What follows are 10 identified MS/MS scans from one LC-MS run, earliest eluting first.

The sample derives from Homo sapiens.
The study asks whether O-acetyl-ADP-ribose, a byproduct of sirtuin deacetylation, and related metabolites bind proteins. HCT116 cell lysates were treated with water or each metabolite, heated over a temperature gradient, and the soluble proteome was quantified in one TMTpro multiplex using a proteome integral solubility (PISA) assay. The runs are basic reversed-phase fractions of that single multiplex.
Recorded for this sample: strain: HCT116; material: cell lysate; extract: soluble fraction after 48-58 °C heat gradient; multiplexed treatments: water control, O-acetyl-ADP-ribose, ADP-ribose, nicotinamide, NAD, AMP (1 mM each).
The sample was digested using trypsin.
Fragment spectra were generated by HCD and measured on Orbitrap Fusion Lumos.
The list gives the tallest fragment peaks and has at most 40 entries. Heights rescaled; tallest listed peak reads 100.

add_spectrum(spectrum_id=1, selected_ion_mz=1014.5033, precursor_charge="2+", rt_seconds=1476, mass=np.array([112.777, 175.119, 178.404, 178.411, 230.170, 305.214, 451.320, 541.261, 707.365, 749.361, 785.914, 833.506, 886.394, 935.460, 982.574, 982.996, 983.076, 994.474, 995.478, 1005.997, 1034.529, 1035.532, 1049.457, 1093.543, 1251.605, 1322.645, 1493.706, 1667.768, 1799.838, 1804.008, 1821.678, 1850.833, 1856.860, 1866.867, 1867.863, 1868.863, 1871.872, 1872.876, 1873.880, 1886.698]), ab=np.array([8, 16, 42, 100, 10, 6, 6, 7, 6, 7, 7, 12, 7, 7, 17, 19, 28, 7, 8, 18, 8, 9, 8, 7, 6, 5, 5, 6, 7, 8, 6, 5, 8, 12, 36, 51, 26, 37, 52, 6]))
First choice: (tmtpro)-GSSGNASEVSVAC(cam)LTER, 90%
Formula: C75[13C]7H139N23[15N]2O32S; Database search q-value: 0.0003; Order not shown by the fragments: G1-N5, A6-E8, S10-V11, A12-E16
Explained peaks: 175.119: y1; 305.214: cleaved tag; 707.365: b5; 749.361: y6; 935.460: y8; 994.474: b8; 995.478: b8 isotope; 1005.997: parent-NH3++; 1034.529: y9; 1035.532: y9 isotope; 1093.543: b9

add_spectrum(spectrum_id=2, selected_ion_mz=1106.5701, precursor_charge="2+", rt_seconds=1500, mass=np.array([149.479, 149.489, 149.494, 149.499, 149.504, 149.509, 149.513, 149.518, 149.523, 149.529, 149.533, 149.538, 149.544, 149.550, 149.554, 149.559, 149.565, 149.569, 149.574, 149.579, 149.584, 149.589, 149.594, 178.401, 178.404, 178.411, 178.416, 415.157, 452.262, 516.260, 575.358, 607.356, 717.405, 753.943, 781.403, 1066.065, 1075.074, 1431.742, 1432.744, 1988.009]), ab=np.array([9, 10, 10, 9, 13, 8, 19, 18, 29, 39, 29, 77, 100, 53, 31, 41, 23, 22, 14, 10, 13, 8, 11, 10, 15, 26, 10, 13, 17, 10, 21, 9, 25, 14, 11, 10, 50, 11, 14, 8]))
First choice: (ac)-SNNGLDIQDK(tmtpro)PPAPPM(ox)R, 90%
Formula: C88[13C]7H155N25[15N]2O31S; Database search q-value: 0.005; Order not shown by the fragments: S1-G4, L5-D9, P11-A13, P14-R17
Explained peaks: 415.157: b4; 452.262: y4-CH4SO; 516.260: y4; 575.358: y8-CH4SO++; 607.356: y8++; 717.405: y7-CH4SO; 781.403: y7; 1431.742: b10; 1432.744: b10 isotope

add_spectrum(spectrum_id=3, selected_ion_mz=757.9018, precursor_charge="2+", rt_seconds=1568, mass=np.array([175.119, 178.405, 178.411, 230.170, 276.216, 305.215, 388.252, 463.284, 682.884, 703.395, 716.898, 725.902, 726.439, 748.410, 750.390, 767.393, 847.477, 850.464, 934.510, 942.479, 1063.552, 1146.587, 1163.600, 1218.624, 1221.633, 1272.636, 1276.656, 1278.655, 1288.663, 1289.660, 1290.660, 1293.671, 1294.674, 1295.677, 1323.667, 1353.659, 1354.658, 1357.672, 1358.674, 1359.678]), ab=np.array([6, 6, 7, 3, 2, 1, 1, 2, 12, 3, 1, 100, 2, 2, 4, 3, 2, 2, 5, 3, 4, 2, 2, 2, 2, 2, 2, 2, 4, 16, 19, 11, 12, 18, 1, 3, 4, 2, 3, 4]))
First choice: (tmtpro)-M(ox)ESVFNQAIR, 90%
Formula: C59[13C]7H108N16[15N]2O20S; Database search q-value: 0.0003; Order not shown by the fragments: F5-I9
Explained peaks: 175.119: y1; 305.215: cleaved tag; 703.395: b4-CH4SO; 725.902: parent-CH4SO++; 748.410: y6; 767.393: b4; 847.477: y7; 850.464: b5-CH4SO; 934.510: y8; 1063.552: y9; 1163.600: b8-CH4SO; 1323.667: b9-NH3

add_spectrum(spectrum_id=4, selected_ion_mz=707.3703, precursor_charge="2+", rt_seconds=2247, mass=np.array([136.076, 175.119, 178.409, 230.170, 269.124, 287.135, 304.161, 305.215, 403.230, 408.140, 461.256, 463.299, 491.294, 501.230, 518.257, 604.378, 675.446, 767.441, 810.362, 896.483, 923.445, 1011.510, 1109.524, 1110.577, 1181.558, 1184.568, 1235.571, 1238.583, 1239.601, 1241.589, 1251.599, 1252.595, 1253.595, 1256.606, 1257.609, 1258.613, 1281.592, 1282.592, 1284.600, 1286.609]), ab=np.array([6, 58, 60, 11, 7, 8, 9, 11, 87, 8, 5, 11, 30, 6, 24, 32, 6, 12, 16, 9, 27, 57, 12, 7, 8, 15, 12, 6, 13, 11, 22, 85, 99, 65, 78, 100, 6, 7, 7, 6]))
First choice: (tmtpro)-WIYEDVER, 99%
Formula: C59[13C]7H97N13[15N]2O19; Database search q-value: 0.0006; Order not shown by the fragments: none
Explained peaks: 136.076: imm(Y); 175.119: y1; 287.135: y2-NH3; 304.161: y2; 305.215: cleaved tag; 403.230: y3; 408.140: internal YED; 463.299: a1; 491.294: b1; 501.230: y4-NH3; 518.257: y4; 604.378: b2; 767.441: b3; 810.362: y6; 896.483: b4; 923.445: y7; 1011.510: b5; 1110.577: b6

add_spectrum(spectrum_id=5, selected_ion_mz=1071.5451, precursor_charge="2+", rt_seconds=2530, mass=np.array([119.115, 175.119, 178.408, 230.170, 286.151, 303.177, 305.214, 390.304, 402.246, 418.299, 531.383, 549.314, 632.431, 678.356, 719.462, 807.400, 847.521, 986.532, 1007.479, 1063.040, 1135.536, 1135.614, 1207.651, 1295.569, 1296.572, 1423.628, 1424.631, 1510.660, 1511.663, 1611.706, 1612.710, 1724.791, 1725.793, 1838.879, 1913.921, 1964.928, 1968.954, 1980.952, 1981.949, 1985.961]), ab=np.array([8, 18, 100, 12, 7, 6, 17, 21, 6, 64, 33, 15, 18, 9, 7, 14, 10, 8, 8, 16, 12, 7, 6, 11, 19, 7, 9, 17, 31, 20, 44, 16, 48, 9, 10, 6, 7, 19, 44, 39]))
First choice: (tmtpro)-LLTSQC(cam)GAAEEEFVQR, 99%
Formula: C85[13C]7H149N23[15N]2O31S; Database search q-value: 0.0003; Order not shown by the fragments: G7-A8, A9-E10
Explained peaks: 175.119: y1; 286.151: y2-NH3; 303.177: y2; 305.214: cleaved tag; 390.304: a1; 402.246: y3; 418.299: b1; 531.383: b2; 549.314: y4; 632.431: b3; 678.356: y5; 719.462: b4; 807.400: y6; 847.521: b5; 1007.479: y8; 1063.040: parent-NH3++; 1135.536: y10; 1135.614: b8; 1295.569: y11; 1423.628: y12; 1424.631: y12 isotope; 1510.660: y13; 1611.706: y14; 1724.791: y15

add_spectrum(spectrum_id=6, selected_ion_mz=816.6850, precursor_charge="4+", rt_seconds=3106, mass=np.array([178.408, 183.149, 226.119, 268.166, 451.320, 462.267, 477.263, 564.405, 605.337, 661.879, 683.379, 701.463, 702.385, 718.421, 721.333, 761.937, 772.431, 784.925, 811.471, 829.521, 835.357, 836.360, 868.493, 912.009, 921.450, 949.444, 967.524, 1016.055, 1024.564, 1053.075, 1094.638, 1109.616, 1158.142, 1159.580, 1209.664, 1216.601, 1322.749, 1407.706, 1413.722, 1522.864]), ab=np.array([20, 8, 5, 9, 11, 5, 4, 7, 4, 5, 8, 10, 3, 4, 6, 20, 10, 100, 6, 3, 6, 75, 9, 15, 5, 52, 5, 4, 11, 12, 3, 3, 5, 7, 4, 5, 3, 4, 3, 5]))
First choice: (tmtpro)-GDEDDIPLGPQSNVSLLDQHQHLK(tmtpro), 99%
Formula: C129[13C]14H229N35[15N]4O47; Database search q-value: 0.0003; Order not shown by the fragments: G1-D2, E3-D4, P10-Q11, Q19-H20
Explained peaks: 226.119: internal PQ; 268.166: internal PLG; 451.320: y1; 477.263: b2; 564.405: y2; 605.337: y7++; 661.879: y8++; 683.379: y15+++; 701.463: y3; 702.385: y16+++; 718.421: y9++; 721.333: b4; 761.937: y10++; 772.431: y18+++; 811.471: y11++; 829.521: y4; 836.360: b5; 868.493: y12++; 912.009: y13++; 921.450: a6; 949.444: b6; 967.524: y14-NH3++; 1016.055: y15-NH3++; 1024.564: y15++; 1053.075: y16++; 1094.638: y6; 1109.616: y17++; 1158.142: y18++; 1159.580: b8; 1209.664: y7; 1216.601: b9; 1322.749: y8; 1522.864: y10

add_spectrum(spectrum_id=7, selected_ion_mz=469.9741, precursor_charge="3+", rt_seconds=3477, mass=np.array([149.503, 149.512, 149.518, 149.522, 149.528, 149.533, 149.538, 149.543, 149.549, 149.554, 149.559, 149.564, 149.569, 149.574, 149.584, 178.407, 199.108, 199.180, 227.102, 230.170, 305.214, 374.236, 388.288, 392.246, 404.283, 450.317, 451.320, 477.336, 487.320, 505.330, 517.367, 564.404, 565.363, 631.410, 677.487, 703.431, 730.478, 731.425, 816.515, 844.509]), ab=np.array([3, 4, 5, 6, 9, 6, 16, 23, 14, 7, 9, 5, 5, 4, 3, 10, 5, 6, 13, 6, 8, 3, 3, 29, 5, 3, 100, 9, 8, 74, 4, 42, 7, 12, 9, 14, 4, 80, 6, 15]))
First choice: (tmtpro)-SLPELIK(tmtpro), 85%; else (tmtpro)-SLPEILK(tmtpro), 15%
Mass alone cannot separate the I and L versions.
Formula: C53[13C]14H116N10[15N]4O17; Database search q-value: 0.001; Order not shown by the fragments: P3-E4
Explained peaks for the first candidate: 199.108: internal PE-CO; 227.102: internal PE; 305.214: cleaved tag; 392.246: b1; 451.320: y1; 477.336: a2; 487.320: b2-H2O; 505.330: b2; 564.404: y2; 677.487: y3; 703.431: a4; 731.425: b4; 816.515: a5; 844.509: b5

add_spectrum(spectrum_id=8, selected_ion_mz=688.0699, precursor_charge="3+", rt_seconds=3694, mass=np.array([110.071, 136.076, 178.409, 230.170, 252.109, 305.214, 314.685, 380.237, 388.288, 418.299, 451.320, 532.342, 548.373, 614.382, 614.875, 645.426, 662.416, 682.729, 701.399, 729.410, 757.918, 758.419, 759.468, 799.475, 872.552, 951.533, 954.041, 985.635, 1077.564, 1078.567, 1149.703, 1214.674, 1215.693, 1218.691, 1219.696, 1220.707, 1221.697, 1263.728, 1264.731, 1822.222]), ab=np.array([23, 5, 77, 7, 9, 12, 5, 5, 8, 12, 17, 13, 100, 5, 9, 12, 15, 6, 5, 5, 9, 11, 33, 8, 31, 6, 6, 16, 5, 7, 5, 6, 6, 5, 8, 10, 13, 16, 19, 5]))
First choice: (tmtpro)-INLNLIYDHNPK(tmtpro), 99%
Formula: C82[13C]14H154N20[15N]4O25; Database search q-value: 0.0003; Order not shown by the fragments: Y7-D8
Explained peaks: 110.071: imm(H); 136.076: imm(Y); 252.109: internal HN; 305.214: cleaved tag; 418.299: b1; 451.320: y1; 532.342: b2; 548.373: y2; 645.426: b3; 662.416: y3; 757.918: b10++; 758.419: b10++ isotope; 759.468: b4; 799.475: y4; 872.552: b5; 985.635: b6; 1077.564: y6; 1078.567: y6 isotope; 1263.728: b8; 1264.731: b8 isotope

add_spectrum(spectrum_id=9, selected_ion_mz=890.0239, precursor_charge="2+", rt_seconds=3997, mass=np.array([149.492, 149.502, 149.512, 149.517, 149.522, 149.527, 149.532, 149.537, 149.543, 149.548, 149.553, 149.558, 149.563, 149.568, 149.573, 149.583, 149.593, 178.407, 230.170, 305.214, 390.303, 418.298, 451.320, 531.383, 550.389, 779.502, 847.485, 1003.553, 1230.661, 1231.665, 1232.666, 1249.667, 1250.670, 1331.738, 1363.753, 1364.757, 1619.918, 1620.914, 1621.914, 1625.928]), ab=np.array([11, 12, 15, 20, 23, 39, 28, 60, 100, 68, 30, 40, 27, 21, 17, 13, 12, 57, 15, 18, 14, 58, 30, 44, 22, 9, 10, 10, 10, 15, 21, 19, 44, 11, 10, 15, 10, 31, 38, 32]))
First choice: (tmtpro)-LLPEEDLDVK(tmtpro), 90%
Formula: C68[13C]14H137N13[15N]4O25; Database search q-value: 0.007; Order not shown by the fragments: P3-D8
Explained peaks: 305.214: cleaved tag; 390.303: a1; 418.298: b1; 451.320: y1; 531.383: b2; 550.389: y2; 1230.661: y8-H2O; 1231.665: y8-H2O isotope; 1232.666: y8-H2O 2nd isotope

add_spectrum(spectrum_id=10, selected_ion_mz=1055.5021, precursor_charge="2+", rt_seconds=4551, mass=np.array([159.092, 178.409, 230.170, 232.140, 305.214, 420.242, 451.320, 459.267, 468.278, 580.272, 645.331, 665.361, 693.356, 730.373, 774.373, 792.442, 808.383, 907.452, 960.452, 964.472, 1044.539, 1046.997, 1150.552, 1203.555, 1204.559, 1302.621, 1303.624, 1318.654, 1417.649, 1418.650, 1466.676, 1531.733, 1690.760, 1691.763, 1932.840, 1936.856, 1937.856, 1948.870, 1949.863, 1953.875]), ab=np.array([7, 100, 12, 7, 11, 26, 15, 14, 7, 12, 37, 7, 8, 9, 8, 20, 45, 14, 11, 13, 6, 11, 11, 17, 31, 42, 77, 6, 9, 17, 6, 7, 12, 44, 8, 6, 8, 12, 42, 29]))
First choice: (tmtpro)-DC(cam)IDVGWWEGELNGR, 99%
Formula: C86[13C]7H137N23[15N]2O29S; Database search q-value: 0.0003; Order not shown by the fragments: G10-E11, L12-N13, G14-R15
Explained peaks: 159.092: imm(W); 232.140: y2; 305.214: cleaved tag; 420.242: b1; 459.267: y4; 580.272: b2; 645.331: y6; 665.361: a3; 693.356: b3; 774.373: y7; 808.383: b4; 907.452: b5; 960.452: y8; 964.472: b6; 1046.997: parent-NH3++; 1150.552: b7; 1203.555: y10; 1302.621: y11; 1417.649: y12; 1690.760: y14